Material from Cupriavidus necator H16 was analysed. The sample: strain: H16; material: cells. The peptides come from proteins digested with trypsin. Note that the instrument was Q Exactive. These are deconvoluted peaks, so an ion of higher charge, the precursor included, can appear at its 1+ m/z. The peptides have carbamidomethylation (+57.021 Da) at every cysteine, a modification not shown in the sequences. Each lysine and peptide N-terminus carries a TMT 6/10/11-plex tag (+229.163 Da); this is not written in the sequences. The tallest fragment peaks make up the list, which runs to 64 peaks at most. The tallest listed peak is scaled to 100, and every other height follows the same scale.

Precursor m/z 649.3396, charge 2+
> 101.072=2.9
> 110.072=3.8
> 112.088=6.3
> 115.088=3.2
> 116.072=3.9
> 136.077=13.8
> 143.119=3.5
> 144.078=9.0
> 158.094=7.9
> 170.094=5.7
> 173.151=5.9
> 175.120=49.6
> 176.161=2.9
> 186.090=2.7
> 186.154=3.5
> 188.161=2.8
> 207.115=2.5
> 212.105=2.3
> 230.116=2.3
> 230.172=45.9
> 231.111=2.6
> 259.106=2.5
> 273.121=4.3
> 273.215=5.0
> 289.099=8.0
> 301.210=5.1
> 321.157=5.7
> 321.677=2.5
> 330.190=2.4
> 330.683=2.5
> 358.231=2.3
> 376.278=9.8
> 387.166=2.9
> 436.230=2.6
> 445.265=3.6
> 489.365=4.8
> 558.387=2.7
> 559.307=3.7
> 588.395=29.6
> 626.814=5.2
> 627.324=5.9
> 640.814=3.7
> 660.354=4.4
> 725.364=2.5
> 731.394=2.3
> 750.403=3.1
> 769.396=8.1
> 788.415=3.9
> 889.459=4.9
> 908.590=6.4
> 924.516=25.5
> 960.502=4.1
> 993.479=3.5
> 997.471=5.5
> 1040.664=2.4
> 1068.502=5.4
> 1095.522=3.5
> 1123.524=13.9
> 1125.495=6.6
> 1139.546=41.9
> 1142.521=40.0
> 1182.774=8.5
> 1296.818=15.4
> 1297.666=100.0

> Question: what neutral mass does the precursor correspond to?
1296.665 Da = 2 × (m/z − 1.00728).

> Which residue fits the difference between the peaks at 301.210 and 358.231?
The residue mass of glycine (G) is 57.021, which matches the gap of 57.021.

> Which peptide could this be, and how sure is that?
AGSNTQTAYR, probability 0.99

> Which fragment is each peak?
{"y1": 175.120, "y9": 997.471, "b1": 301.210, "b2": 358.231, "b3": 445.265, "b4": 559.307, "b5": 660.354, "b6": 788.415, "b7": 889.459, "b8": 960.502, "y1-NH3": 158.094, "y2-NH3": 321.157, "a1": 273.215, "GSN internal": 259.106, "Q immonium": 101.072, "R-NH3 immonium": 112.088, "Y immonium": 136.077, "intact tag": 230.172}

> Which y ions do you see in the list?
y1 and y9.